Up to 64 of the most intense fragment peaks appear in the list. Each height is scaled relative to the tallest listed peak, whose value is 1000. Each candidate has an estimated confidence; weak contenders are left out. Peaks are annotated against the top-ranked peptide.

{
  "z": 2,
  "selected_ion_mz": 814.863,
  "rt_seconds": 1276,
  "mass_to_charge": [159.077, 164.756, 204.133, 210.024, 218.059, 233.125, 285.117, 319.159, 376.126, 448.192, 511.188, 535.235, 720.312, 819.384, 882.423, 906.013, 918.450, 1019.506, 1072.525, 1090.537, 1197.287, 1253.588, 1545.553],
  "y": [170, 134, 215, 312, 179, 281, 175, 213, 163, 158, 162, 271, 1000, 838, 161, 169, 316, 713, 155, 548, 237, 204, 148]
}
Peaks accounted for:
- y2, 204.133
- y3, 319.159
- y5, 535.235
- y7, 720.312
- y8, 819.384
- y9, 918.450
- y10, 1019.506
- y11, 1090.537
- y12, 1253.588
- b2, 159.077
- b4, 376.126
- y11-H2O, 1072.525
- internal-GC[Carbamidomethyl], 218.059
Proposed peptide: ASGC[Carbamidomethyl]YATVVGQSEDGK
Assignment confidence: firm
Explained intensity: 72%
Backbone bonds with an ion: 10 of 15
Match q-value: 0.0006
Residues whose order the peaks leave open: A1-S2, G3-C4, G10-Q11, S12-E13, G15-K16

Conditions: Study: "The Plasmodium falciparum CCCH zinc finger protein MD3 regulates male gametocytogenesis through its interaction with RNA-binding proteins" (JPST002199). Sample details: organism: Plasmodium falciparum. Protease: trypsin. Spectra were acquired by HCD fragmentation.